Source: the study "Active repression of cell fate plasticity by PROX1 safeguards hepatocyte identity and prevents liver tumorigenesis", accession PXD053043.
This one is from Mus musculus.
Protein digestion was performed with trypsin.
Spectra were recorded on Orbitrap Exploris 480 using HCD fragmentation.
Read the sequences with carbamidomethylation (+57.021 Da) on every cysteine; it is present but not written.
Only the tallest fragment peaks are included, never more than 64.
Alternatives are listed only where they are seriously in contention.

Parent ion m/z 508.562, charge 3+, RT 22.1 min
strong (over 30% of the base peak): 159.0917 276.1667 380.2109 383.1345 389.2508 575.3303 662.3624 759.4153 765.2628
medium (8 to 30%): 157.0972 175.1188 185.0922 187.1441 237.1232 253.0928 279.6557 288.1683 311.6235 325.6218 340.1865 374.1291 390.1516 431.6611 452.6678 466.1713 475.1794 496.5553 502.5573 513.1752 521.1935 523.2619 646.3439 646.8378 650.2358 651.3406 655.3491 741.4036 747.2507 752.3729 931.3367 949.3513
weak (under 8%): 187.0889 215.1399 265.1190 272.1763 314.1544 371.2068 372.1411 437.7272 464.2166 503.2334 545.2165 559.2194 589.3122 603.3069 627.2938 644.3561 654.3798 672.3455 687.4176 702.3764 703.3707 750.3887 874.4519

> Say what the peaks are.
{"157.0972": "internal PS-CO", "159.0917": "immonium W", "175.1188": "y1", "185.0922": "internal PS", "187.1441": "internal IT-CO", "215.1399": "internal IT", "253.0928": "b2", "276.1667": "y2", "279.6557": "y4-NH3(2+)", "288.1683": "y4(2+)", "325.6218": "b5(2+)", "371.2068": "y6-H2O(2+)", "372.1411": "b3-H2O", "374.1291": "b6-H2O(2+)", "380.2109": "y6(2+)", "383.1345": "b6(2+)", "389.2508": "y3", "390.1516": "b3", "431.6611": "b7(2+)", "437.7272": "y7(2+)", "466.1713": "b8-H2O(2+)", "475.1794": "b8(2+)", "502.5573": "prec-H2O(3+)", "513.1752": "internal HMED", "521.1935": "b4", "575.3303": "y4", "627.2938": "y10-H2O(2+)", "644.3561": "y5-H2O", "650.2358": "b5", "662.3624": "y5", "741.4036": "y6-H2O", "747.2507": "b6-H2O", "759.4153": "y6", "765.2628": "b6", "931.3367": "b8-H2O", "949.3513": "b8"}

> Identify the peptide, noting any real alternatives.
{"DHHMEDPSWITR": 0.99}